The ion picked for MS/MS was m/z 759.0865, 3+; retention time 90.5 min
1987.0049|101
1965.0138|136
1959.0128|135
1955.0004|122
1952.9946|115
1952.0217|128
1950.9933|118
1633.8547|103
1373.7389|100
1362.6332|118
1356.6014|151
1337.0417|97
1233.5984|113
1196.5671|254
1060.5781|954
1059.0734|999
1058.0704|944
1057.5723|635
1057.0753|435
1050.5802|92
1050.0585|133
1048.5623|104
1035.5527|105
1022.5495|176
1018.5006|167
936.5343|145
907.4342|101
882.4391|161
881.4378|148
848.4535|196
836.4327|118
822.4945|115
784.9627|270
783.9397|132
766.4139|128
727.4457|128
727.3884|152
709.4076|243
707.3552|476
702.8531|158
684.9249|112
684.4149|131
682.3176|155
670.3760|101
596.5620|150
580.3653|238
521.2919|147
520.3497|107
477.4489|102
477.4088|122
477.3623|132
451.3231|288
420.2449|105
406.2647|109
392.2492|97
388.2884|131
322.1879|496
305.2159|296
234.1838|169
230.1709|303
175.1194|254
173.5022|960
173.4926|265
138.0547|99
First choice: [+304.2071]-SEADAEK[+304.2071]NLEEK[+304.2071]
Assignment confidence: fairly confident, 90%
Alternative assignments: n/a
Modifications: a TMTpro tag on the N-terminus, a TMTpro tag on K7 and a TMTpro tag on K12
Formula: C79[13C]21H166N18[15N]6O34
Error: -6.5 ppm
Matched intensity: 22%
Bonds covered: 9 of 11
Protein match: Nucleolin (Ncl, P09405)
Residues: 440-451
Observed mass: 2274.238 Da
Fragment annotation:
tag ion: 305.2159
b1: 392.2492
y1: 451.3231
b2: 521.2919
y2: 580.3653
b7^2+: 670.3760
y6^2+: 684.9249
b4: 707.3552
y3: 709.4076
b8^2+: 727.3884
b9^2+: 783.9397
y8^2+: 784.9627
y4: 822.4945
b10^2+: 848.4535
b6: 907.4342
y5: 936.5343

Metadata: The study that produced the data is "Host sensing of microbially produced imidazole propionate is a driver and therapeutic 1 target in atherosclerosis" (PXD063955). Organism of origin: Mus musculus. Proteolysis was carried out with trypsin. Run on Orbitrap Fusion, fragmented with HCD.